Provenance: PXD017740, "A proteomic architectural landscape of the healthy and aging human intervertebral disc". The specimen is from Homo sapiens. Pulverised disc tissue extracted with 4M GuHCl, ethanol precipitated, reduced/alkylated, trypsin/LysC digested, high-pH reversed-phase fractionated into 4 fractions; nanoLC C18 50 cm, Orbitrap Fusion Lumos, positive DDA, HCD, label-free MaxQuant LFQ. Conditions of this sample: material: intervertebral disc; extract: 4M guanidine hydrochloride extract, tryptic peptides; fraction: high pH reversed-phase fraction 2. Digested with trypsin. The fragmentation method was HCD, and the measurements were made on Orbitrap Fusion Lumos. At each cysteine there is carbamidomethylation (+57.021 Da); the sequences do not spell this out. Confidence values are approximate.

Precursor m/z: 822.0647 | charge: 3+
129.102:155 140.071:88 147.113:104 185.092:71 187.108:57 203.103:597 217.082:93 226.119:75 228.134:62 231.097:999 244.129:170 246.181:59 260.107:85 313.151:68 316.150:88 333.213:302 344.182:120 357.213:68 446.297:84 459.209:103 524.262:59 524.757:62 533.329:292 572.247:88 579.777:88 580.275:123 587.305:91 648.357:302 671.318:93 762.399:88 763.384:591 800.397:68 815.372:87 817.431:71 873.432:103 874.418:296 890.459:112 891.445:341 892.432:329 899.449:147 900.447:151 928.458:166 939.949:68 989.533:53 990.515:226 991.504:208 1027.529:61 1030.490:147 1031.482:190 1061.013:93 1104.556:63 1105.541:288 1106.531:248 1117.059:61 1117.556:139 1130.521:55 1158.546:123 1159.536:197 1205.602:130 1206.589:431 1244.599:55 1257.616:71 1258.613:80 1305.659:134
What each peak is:
y1	147.113
y2	246.181
y3	333.213
y4	446.297
y5	533.329
y6	648.357
y7	763.384
y8	891.445
y9	990.515
y10	1105.541
y11	1206.589
y12	1305.659
y20++	1117.059
b2	231.097
b3	344.182
b4	459.209
b5	587.305
b8	899.449
b9	1030.490
b10	1158.546
b10++	579.777
b11	1257.616
y1-H2O	129.102
y8-H2O	873.432
y8-NH3	874.418
b12-NH3++	671.318
a2	203.103
internal PS	185.092
internal SV	187.108
internal TD	217.082
internal QV	228.134
internal DK	244.129
internal QM	260.107
internal PSQ	313.151
internal VTD	316.150
internal IDK	357.213
internal PSQMQ	572.247
b10++ M+1	580.275
b8 M+1	900.447
y20++ M+1	1117.556
b11 M+1	1258.613
Leading candidate: TEIDKPSQMQVTDVQDN(deam)SISVK via the M+1 peak, 0.65; or TEIDKPSQMQ(deam)VTDVQDN(deam)SISVK, 0.20
Source protein: Fibronectin (FN1, P02751)
Residues: 1631-1652
Taxon: Homo sapiens